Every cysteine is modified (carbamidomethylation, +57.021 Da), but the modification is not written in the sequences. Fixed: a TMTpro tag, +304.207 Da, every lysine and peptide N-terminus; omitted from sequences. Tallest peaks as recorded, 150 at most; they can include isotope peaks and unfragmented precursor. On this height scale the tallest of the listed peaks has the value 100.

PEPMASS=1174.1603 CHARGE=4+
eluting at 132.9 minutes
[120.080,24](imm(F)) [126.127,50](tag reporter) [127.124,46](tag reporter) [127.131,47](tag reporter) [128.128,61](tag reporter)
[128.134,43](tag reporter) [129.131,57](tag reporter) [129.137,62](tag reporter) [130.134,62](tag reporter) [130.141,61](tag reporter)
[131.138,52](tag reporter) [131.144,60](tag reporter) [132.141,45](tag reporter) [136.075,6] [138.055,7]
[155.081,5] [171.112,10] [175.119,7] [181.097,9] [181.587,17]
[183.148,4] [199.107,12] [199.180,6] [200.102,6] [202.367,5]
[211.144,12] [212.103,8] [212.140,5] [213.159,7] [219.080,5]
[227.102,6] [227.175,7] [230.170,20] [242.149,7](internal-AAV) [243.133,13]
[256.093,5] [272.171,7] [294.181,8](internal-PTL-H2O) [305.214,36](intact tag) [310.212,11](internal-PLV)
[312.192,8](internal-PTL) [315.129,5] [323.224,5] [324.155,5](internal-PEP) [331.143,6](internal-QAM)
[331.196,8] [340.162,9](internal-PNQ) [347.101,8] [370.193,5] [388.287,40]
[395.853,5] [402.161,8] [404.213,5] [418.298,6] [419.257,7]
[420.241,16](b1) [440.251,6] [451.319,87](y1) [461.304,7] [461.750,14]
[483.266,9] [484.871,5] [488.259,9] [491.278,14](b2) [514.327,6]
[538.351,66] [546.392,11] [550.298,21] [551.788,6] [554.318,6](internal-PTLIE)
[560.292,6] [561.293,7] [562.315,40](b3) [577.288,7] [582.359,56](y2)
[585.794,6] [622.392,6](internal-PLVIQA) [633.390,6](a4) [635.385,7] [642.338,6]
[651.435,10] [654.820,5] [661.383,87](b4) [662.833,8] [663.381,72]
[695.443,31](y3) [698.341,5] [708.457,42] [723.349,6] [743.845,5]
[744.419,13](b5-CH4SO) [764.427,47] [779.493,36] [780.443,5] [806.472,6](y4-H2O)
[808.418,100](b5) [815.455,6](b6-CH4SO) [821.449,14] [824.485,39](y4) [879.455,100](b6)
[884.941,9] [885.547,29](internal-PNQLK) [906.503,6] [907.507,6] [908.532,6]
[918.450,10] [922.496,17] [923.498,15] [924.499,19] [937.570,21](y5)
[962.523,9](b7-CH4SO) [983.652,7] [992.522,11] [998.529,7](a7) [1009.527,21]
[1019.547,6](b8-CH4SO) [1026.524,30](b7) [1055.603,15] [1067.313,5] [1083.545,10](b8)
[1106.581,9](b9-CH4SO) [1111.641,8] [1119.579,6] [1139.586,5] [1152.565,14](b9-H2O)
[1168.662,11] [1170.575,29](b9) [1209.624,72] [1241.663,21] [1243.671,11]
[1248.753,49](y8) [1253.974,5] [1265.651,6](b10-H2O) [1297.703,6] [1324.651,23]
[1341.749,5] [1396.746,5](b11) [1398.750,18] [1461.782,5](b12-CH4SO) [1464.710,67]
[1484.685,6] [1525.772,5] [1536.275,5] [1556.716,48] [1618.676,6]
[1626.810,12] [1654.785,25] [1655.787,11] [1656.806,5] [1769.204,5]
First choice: DAAVM(ox)AFGSILEGPEPNQLKPLVIQAMPTLIELMK 0.90
Chemical formula: C194[13C]21H357N43[15N]6O59S3; Monoisotopic mass: 4692.6130 Da; Explained intensity: 56%; From protein: Importin subunit beta-1 (Kpnb1, P70168); Protein's organism: Mus musculus; Neutral mass: 4692.612 Da; Order not shown by the fragments: E12-M27, P28-L30

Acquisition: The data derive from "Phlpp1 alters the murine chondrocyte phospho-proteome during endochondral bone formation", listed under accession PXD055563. Biological source: Mus musculus. Recorded for this sample: material: chondrocytes; extract: total protein (unenriched); fraction: 08. Proteolysis was carried out with trypsin. Source instrument: Orbitrap Fusion Lumos.